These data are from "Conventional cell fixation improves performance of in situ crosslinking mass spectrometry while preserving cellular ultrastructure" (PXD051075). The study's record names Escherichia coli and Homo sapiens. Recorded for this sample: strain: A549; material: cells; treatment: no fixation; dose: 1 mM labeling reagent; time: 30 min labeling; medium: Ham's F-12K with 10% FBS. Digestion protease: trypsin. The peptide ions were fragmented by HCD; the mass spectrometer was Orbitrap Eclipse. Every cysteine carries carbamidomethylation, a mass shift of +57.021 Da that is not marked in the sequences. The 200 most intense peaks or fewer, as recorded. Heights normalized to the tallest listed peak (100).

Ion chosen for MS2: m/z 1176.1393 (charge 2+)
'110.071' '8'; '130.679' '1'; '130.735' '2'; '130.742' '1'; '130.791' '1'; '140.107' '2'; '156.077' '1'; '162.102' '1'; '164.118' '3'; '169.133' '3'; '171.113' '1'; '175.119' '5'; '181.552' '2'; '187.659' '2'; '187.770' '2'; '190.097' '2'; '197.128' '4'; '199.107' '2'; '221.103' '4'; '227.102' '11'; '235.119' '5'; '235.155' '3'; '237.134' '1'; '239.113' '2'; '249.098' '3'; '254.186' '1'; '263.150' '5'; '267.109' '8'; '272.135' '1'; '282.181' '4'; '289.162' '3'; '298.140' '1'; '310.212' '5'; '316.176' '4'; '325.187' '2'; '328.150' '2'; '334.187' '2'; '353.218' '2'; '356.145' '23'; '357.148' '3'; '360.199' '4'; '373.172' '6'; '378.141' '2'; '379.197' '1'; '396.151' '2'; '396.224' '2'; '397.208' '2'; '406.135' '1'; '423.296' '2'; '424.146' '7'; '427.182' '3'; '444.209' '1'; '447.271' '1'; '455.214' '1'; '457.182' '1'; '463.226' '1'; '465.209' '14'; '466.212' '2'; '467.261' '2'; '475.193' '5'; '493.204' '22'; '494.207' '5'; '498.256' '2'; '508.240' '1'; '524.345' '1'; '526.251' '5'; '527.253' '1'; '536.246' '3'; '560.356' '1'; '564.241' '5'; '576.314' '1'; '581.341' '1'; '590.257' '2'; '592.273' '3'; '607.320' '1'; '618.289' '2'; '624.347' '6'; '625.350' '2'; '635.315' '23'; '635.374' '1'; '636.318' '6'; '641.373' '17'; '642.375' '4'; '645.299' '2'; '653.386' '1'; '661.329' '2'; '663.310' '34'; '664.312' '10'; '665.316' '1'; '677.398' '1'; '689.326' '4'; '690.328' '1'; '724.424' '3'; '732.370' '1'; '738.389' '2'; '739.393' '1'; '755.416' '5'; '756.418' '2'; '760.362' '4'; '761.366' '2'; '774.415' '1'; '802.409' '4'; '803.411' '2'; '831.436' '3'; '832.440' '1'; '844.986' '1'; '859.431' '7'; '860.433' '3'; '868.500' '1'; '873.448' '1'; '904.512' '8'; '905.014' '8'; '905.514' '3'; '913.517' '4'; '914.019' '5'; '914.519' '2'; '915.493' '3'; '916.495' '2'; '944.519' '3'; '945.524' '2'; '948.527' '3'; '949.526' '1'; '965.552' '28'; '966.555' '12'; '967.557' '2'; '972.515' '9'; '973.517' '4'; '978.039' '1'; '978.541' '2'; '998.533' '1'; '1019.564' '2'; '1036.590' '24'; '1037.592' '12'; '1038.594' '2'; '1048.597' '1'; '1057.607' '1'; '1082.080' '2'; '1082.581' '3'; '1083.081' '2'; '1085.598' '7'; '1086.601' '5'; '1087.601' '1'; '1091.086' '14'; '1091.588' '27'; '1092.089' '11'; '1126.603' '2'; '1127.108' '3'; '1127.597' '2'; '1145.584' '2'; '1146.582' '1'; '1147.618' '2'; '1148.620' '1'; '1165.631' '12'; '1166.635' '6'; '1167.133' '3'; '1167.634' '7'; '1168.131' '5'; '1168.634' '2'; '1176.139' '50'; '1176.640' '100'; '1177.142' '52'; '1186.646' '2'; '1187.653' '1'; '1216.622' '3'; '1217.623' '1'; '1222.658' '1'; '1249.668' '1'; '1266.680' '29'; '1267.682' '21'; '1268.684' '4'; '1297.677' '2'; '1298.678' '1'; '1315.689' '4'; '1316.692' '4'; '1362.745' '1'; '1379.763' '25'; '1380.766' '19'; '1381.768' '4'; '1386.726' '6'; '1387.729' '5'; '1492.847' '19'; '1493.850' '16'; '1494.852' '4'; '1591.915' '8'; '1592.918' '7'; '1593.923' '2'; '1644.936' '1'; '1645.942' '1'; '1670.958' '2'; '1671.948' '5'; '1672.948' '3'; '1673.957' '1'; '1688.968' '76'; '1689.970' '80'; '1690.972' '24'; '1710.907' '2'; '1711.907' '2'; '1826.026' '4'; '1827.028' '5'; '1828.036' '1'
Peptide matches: {"VAPEEHPVLLTEAPLNPK[+56.0262]ANR": "90%"}
Modifications: propionylation on K18 | Chemical formula: C105H171N29O32 | Share of listed intensity explained: 89% | Precursor neutral mass: 2350.264 Da | Order not shown by the fragments: P3-E4, P17-K18
Identified fragments:
110.071  H immonium
169.133  int(PV-CO)
171.113  b2
175.119  y1
197.128  int(PV)
199.107  int(PE-CO)
227.102  int(PE)
235.119  int(HP)
239.113  int(EH-CO)
249.098  int(EH-H2O)
254.186  int(PK[+56.0262]-CO)
267.109  int(EH)
272.135  y2-NH3
282.181  int(PK[+56.0262])
289.162  y2
298.140  int(APE)
310.212  int(PVL)
325.187  int(PLN)
334.187  int(HPV)
353.218  int(PK[+56.0262]A)
356.145  int(PEE)
357.148  int(PEE) isotope
360.199  y3
378.141  int(EEH-H2O)
379.197  b4-H2O
396.151  int(EEH)
396.224  int(NPK[+56.0262])
397.208  b4
423.296  int(PVLL)
427.182  int(APEE)
447.271  int(HPVL)
463.226  int(EHPV)
467.261  int(NPK[+56.0262]A)
493.204  int(PEEH)
494.207  int(PEEH) isotope
498.256  a5
508.240  b5-H2O
524.345  int(PVLLT)
526.251  b5
527.253  b5 isotope
590.257  int(PEEHP)
624.347  y5-NH3
625.350  y5-NH3 isotope
635.315  a6
636.318  a6 isotope
641.373  y5
642.375  y5 isotope
645.299  b6-H2O
653.386  int(PVLLTE)
663.310  b6
664.312  b6 isotope
665.316  b6 2nd isotope
677.398  int(PLNPK[+56.0262]A)
689.326  int(PEEHPV)
690.328  int(PEEHPV) isotope
732.370  a7
738.389  y6-NH3
739.393  y6-NH3 isotope
755.416  y6
756.418  y6 isotope
760.362  b7
761.366  b7 isotope
831.436  a8
832.440  a8 isotope
844.986  y15(2+)
859.431  b8
860.433  b8 isotope
868.500  y7
904.512  y16-H2O(2+)
905.014  y16-H2O(2+) isotope
905.514  y16-H2O(2+) 2nd isotope
913.517  y16(2+)
914.019  y16(2+) isotope
914.519  y16(2+) 2nd isotope
944.519  a9
945.524  a9 isotope
948.527  y8-NH3
949.526  y8-NH3 isotope
965.552  y8
966.555  y8 isotope
967.557  y8 2nd isotope
972.515  b9
973.517  b9 isotope
978.039  y17(2+)
978.541  y17(2+) isotope
1019.564  y9-NH3
1036.590  y9
1037.592  y9 isotope
1038.594  y9 2nd isotope
1057.607  a10
1082.080  y19-H2O(2+)
1082.581  y19-NH3(2+)
1083.081  y19-NH3(2+) isotope
1085.598  b10
1086.601  b10 isotope
1087.601  b10 2nd isotope
1091.086  y19(2+)
1091.588  y19(2+) isotope
1092.089  y19(2+) 2nd isotope
1126.603  y20(2+)
1127.108  y20(2+) isotope
1147.618  y10-H2O
1148.620  y10-H2O isotope
1165.631  y10
1166.635  y10 isotope
1167.634  p-NH3(2+)
1168.131  p-NH3(2+) isotope
1168.634  p-NH3(2+) 2nd isotope
1176.139  p(2+)
1176.640  p(2+) isotope
1177.142  p(2+) 2nd isotope
1186.646  b11
1187.653  b11 isotope
1266.680  y11
1267.682  y11 isotope
1268.684  y11 2nd isotope
1297.677  b12-H2O
1298.678  b12-H2O isotope
1315.689  b12
1316.692  b12 isotope
1362.745  y12-NH3
1379.763  y12
1380.766  y12 isotope
1381.768  y12 2nd isotope
1386.726  b13
1387.729  b13 isotope
1492.847  y13
1493.850  y13 isotope
1494.852  y13 2nd isotope
1591.915  y14
1592.918  y14 isotope
1593.923  y14 2nd isotope
1670.958  y15-H2O
1671.948  y15-NH3
1672.948  y15-NH3 isotope
1673.957  y15-NH3 2nd isotope
1688.968  y15
1689.970  y15 isotope
1690.972  y15 2nd isotope
1710.907  b16
1711.907  b16 isotope
1826.026  y16
1827.028  y16 isotope
1828.036  y16 2nd isotope